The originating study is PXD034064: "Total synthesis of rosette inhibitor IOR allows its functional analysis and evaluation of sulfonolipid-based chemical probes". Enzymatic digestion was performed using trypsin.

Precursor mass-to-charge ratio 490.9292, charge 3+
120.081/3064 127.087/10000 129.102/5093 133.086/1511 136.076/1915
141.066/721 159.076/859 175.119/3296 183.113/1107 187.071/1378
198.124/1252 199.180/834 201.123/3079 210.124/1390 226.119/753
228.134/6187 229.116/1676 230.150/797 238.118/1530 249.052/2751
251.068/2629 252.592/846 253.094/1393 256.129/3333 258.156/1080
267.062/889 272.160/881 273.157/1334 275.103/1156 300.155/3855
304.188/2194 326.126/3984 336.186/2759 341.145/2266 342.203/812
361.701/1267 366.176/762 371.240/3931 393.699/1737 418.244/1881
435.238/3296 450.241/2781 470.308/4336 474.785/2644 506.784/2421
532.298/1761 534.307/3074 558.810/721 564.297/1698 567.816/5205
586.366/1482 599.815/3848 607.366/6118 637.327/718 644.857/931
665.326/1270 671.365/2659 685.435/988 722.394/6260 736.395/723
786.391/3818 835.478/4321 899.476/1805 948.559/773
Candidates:
1) TK[Carbamyl]ADILDHVLM[Oxidation]R (very likely, 90%)
Elemental formula: C62H107N19O20S
Matched intensity: 56%
Bonds covered: 9 of 11
From protein: Phosphoacetylglucosamine mutase (PTSG_09317, F2UMA3)
Residues: 31-42
Order not fixed by the main ion series: T1-K2, L10-M11
Peak identities:
- 175.12: y1
- 256.13: b2-NH3
- 258.16: y2-CH4SO
- 273.16: b2
- 300.16: internal ADI
- 304.19: y5-CH4SO^2
- 336.19: y5^2
- 342.20: internal DIL
- 361.70: y6-CH4SO^2
- 366.18: internal LDH
- 371.24: y3-CH4SO
- 393.70: y6^2
- 418.24: y7-CH4SO^2
- 435.24: y3
- 450.24: y7^2
- 470.31: y4-CH4SO
- 474.79: y8-CH4SO^2
- 506.78: y8^2
- 532.30: y9-CH4SO^2
- 534.31: y4
- 564.30: y9^2
- 567.82: y10-CH4SO^2
- 599.82: y10^2
- 607.37: y5-CH4SO
- 671.37: y5
- 722.39: y6-CH4SO
- 786.39: y6
- 835.48: y7-CH4SO
- 899.48: y7
- 948.56: y8-CH4SO